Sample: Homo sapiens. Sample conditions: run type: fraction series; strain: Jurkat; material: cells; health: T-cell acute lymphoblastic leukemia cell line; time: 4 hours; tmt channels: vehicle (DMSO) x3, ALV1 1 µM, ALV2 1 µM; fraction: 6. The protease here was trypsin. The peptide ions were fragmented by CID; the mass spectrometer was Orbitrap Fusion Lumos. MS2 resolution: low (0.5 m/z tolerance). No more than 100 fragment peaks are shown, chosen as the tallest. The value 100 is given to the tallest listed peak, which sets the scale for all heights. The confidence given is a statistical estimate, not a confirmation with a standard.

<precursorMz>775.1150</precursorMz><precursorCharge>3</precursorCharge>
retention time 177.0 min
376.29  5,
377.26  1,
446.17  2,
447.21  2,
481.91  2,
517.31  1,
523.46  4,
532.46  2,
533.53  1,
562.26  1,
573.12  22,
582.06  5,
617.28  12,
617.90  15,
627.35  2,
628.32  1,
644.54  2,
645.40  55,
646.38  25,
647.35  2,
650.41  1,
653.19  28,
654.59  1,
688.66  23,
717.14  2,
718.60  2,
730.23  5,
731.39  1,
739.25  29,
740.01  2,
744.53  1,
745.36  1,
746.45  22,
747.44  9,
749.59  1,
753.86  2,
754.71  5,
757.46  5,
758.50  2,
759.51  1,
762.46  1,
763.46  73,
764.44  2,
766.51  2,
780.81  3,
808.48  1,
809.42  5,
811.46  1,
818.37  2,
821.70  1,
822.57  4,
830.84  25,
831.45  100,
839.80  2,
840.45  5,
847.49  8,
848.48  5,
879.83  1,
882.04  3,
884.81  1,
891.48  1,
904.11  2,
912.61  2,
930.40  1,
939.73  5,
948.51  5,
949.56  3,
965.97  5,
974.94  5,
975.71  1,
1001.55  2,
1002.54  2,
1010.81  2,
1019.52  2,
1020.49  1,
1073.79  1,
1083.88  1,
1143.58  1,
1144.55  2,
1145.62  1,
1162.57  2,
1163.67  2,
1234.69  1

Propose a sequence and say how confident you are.
[TMT6plex]-AYSVLQATVAAATTTPTAK[TMT6plex], 0.99

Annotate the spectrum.
376.29 -> y1 | 377.26 -> y1 isotope | 447.21 -> y2 | 573.12 -> b9-H2O++ or y10-NH3++ | 582.06 -> b9++ | 617.28 -> b10++ | 645.40 -> y4 | 646.38 -> y4 isotope | 653.19 -> b11++ | 688.66 -> b12++ | 739.25 -> b13++ | 746.45 -> y5 | 747.44 -> y5 isotope | 763.46 -> b5 | 764.44 -> b5 isotope | 831.45 -> b15-H2O++ | 847.49 -> y6 | 848.48 -> y6 isotope | 948.51 -> y7 | 949.56 -> y7 isotope | 1001.55 -> y8-H2O | 1002.54 -> y8-H2O isotope

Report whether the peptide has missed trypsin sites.
Zero missed sites.

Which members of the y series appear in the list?
y1, y2, y4, y5, y6 and y7.

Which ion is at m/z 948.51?
m/z: 948.51 | Ion: y7 | Description: the last 7 residues (TTTPTAK), charge 1+